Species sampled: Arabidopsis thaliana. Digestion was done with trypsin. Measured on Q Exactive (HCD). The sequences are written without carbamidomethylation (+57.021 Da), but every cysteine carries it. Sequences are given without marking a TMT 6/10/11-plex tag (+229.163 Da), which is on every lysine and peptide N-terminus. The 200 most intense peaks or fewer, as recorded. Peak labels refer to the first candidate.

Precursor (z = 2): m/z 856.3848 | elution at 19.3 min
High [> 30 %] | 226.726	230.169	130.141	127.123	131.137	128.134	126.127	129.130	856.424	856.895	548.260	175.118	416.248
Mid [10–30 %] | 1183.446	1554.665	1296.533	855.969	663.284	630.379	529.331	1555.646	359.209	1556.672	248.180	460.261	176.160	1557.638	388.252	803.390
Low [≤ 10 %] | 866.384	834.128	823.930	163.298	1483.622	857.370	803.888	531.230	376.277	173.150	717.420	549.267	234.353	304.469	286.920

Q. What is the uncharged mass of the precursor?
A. A neutral mass of 1710.755 Da follows from (m/z − 1.00728) × 2.

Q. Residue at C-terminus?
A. Arginine, written R.

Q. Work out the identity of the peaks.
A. y1 175.118; y4 548.260; y5 663.284; y10 1183.446; y11 1296.533; b1 416.248; b2 529.331; b3 630.379; y4-17 531.230; a1 388.252; cleaved tag 230.169; tag reporter 126.127; tag reporter 127.123; tag reporter 128.134; tag reporter 129.130; tag reporter 130.141; tag reporter 131.137; y4 13C 549.267

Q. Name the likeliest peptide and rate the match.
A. WLTSCGDDNCVR (0.99)

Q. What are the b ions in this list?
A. b1, b2 and b3.

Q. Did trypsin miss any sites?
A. No missed sites.

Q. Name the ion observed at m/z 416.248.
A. m/z 416.248 is due to b1, that is, the first residue (W), charge 1+.